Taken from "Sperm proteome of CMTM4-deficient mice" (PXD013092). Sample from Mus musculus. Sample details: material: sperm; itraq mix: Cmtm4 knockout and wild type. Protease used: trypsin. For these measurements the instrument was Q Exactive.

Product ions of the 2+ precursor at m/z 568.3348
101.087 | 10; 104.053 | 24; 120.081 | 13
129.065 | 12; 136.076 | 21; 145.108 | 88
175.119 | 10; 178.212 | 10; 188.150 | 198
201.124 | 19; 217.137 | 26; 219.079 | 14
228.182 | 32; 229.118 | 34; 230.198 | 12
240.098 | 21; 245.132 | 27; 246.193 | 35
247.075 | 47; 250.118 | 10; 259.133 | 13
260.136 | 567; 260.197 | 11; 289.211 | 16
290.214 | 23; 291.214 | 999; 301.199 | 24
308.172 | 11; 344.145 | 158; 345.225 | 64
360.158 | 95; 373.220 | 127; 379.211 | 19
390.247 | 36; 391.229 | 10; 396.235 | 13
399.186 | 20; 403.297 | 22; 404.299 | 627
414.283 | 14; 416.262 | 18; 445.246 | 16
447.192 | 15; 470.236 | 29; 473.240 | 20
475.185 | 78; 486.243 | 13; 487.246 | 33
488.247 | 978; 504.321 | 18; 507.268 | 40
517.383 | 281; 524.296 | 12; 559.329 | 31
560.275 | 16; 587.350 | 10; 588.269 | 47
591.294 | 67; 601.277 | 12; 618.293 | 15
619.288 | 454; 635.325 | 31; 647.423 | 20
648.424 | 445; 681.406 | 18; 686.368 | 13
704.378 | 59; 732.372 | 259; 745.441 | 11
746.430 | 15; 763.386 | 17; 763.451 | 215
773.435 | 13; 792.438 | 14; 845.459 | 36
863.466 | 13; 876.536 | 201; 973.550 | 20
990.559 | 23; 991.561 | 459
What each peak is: y1 +K(itraq4) = 291.214, y2 +I = 404.299, y3 +L = 517.383, y4 +M = 648.424, y5 +D = 763.451, y6 +L = 876.536, b1 +(itraq4)-D = 260.136, b2 +L = 373.220, b3 +D = 488.247, b4 +M = 619.288, b5 +L = 732.372, b6 +I = 845.459, y5-H2O = 745.441, y5-NH3 = 746.430, b3-H2O = 470.236, b4-H2O = 601.277, a2 = 345.225, a4 = 591.294, a5 = 704.378, parent-H2O++ = 559.329, internal LD-CO = 201.124, internal ML-CO = 217.137, internal DM-CO = 219.079, internal LD = 229.118, internal ML = 245.132, internal DM = 247.075, internal LDM = 360.158, internal LDML = 473.240, imm(M) = 104.053, intact tag = 145.108
Best hit: (itraq4)-DLDMLIK(itraq4), probability 0.99
PTMs: an iTRAQ 4-plex tag on the N-terminus and an iTRAQ 4-plex tag on K7
Matched intensity: 77%
Protein: Nucleobindin-2 (Nucb2, P81117)
Taxon: Mus musculus
Neutral mass: 1134.655 Da
Stretches of unproven order: none